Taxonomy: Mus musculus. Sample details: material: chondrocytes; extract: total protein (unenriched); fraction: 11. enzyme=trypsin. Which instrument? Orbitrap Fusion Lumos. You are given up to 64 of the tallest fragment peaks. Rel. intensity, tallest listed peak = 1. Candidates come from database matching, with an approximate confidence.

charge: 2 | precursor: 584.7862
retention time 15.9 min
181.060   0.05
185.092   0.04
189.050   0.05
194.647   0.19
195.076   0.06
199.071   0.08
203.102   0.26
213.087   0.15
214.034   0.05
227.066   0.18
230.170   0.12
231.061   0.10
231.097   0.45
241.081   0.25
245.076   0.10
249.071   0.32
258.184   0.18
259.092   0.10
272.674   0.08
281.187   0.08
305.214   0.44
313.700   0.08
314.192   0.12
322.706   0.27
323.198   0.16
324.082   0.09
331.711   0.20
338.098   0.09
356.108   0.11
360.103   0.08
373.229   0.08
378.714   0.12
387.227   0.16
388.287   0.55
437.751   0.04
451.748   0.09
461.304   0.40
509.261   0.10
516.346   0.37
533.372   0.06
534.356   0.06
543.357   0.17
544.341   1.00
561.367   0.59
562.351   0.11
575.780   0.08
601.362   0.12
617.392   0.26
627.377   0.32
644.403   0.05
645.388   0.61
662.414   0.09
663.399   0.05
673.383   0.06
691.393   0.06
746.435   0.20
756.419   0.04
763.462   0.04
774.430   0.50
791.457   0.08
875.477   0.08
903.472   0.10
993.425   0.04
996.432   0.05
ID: QK(+304.21)TEEDD (highly likely)
Modifications: a TMTpro tag on K2
Molecular formula: C41[13C]7H78N10[15N]2O21
Precursor mass error: -0.1 ppm
Share of listed intensity explained: 42%
Precursor neutral mass: 1167.558 Da
Order not shown by the fragments: Q1-K2
Ions assigned:
249.071	y2 +DD
561.367	b2 +QK(+304.21)
662.414	b3 +T
791.457	b4 +E
231.061	y2-H2O
360.103	y3-H2O
543.357	b2-H2O
544.341	b2-NH3
644.403	b3-H2O
645.388	b3-NH3
774.430	b4-NH3
387.227	b4-H2O++
903.472	b5-NH3
451.748	b5-H2O++
509.261	b6-H2O++
533.372	a2
763.462	a4
575.780	prec-H2O++
663.399	internal K(+304.21)TE
305.214	whole tag